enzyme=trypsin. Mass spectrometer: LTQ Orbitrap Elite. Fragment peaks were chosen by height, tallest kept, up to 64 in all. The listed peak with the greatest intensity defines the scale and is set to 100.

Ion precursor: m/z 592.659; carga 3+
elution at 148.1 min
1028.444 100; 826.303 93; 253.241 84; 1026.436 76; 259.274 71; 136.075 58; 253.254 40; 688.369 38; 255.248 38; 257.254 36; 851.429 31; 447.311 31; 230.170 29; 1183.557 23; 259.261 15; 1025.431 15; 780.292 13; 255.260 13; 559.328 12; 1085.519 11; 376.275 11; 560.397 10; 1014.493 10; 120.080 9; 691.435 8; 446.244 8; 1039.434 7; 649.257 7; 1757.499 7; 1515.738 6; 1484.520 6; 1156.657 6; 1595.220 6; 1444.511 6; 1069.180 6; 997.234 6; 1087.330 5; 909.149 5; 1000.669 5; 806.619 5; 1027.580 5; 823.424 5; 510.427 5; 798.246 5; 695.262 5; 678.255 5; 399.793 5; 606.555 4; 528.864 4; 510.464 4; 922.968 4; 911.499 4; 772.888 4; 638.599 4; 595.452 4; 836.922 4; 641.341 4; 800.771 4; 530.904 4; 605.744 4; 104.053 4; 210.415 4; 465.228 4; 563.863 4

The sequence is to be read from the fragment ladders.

From precursor m/z 592.659 and charge 3+, the neutral mass comes to 1774.955 Da.

y ions: C-terminus first, starting mass water plus a proton (19.018):
y1 376.275: +357.257 = K(+229.16)
y2 447.311: +71.036 = A
y3 560.397: +113.086 = L/I
y4 691.435: +131.038 = M
The whole peptide (MH+) lies 1084.53 above the last y ion, matching an unread stretch

b ladder, read from the N-terminal end, beginning with a proton (1.007):
b2 446.244: +445.237 = perhaps D + T, or E + S, after taking off the terminal +229.16 (order unknown)
b3 559.328: +113.084 = L/I
b4 688.369: +129.041 = E
b5 851.429: +163.060 = Y
b6 1014.493: +163.064 = Y
b7 1085.519: +71.026 = A

Together the steps give <gap 445.237>LEYYAMLAK(+229.16), with each open stretch written as its mass. Each L may be isoleucine.

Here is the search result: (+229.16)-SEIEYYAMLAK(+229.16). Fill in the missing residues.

(+229.16)-SE weighs 445.238, for the gap of 445.237.
Calculated mass 1774.958 Da; observed 1774.955 Da.

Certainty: secure
Peak assignments:
* 376.275 = y1
* 447.311 = y2
* 560.397 = y3
* 691.435 = y4
* 446.244 = b2
* 559.328 = b3
* 688.369 = b4
* 851.429 = b5
* 1014.493 = b6
* 1085.519 = b7
* 104.053 = imm M
* 136.075 = imm Y
* 230.170 = whole tag